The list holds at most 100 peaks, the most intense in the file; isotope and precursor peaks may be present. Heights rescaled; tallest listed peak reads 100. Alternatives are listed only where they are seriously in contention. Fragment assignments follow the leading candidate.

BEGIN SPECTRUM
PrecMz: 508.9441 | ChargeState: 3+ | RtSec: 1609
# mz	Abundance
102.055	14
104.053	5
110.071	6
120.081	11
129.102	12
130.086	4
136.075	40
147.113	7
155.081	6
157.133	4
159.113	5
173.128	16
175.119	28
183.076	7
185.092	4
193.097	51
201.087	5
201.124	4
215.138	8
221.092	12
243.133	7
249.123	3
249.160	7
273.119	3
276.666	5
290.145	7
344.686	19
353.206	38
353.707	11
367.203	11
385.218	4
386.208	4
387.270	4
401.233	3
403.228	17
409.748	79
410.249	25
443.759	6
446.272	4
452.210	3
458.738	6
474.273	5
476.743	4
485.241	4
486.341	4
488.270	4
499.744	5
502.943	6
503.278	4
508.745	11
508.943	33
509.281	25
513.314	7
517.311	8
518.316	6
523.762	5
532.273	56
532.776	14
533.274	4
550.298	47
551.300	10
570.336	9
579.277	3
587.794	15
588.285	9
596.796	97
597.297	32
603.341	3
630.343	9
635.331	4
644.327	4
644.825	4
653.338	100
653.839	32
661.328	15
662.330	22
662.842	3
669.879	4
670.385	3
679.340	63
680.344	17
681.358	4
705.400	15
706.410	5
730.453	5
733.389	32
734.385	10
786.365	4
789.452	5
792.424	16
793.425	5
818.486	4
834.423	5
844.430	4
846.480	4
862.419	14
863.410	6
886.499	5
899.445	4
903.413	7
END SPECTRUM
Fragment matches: 679.340 y5, 550.298 y4, 136.075 immonium Y, 508.943 parent 3+, 733.389 b6, 175.119 y1, 509.281 parent 3+ isotope, 680.344 y5 isotope, 403.228 y3, 792.424 y6, 705.400 a6, 661.328 y5-H2O, 102.055 immonium E, 367.203 b6 2+, 120.081 immonium F, 551.300 y4 isotope, 570.336 b5, 290.145 y2, 513.314 b4, 502.943 parent-H2O 3+, 793.425 y6 isotope, 276.666 b5-H2O 2+, 846.480 b7, 503.278 parent-H2O 3+ isotope, 488.270 b8 2+, 385.218 b3, 386.208 y3-NH3, 818.486 a7, 273.119 y2-NH3
Proposed peptides:
1. LRDKGYIEFLDR (confidence 0.99)
Mods: none
Formula: C69H109N19O20
Calculated mass: 1523.8096 Da
Mass error: +0.6 ppm
Bonds covered: 9 of 11
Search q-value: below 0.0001
Protein's organism: Akkermansia muciniphila

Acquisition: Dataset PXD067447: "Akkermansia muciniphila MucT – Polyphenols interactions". The biological source of the sample is Akkermansia muciniphila ATCC BAA-835. Sample conditions: strain: MucT (ATCC BAA-835); material: cells; medium: basal medium; treatment: vehicle control; time: 21 h. Digestion enzyme: trypsin. MS2 spectra: HCD, acquired on Orbitrap Exploris 480.